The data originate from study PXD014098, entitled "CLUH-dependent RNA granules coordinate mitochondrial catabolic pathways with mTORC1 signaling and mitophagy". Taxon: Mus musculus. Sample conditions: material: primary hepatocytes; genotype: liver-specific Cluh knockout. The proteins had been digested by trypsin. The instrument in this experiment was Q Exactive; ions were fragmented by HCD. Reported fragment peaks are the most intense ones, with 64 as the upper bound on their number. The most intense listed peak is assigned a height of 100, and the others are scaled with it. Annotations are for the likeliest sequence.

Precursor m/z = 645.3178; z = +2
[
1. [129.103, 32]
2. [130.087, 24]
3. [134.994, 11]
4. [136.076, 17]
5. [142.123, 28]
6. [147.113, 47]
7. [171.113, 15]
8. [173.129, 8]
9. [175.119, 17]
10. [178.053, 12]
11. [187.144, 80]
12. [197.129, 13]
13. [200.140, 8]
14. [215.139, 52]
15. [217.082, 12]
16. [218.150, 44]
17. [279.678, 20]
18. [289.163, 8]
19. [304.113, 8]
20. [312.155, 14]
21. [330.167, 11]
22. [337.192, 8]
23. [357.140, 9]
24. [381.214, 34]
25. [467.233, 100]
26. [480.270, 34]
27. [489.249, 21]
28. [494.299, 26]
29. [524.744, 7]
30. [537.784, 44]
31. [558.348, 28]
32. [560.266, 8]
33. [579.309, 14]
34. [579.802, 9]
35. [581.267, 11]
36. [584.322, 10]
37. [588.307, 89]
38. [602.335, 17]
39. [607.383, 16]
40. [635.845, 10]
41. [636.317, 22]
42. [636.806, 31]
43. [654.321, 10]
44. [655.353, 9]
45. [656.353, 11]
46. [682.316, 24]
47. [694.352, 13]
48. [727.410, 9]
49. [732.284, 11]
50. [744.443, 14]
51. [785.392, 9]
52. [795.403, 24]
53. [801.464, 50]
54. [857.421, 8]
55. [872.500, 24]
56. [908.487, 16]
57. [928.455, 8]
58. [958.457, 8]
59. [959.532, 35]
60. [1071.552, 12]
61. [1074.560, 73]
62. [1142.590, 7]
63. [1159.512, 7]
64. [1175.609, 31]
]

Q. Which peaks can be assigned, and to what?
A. 175.119 y1 +R, 289.163 y2 +N, 558.348 y4 +LR, 337.192 y5++ +D, 467.233 y7++ +ME, 524.744 y8++ +D, 560.266 y9++ +A, 171.113 b2 +LG, 732.284 b7, 656.353 y5-NH3, 785.392 y6-NH3, 1159.512 y10-NH3, 636.317 p-H2O++, 636.806 p-NH3++

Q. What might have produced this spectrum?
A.
* LGADMEDLRNR | secure, 99%

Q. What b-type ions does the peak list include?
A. b2 and b7.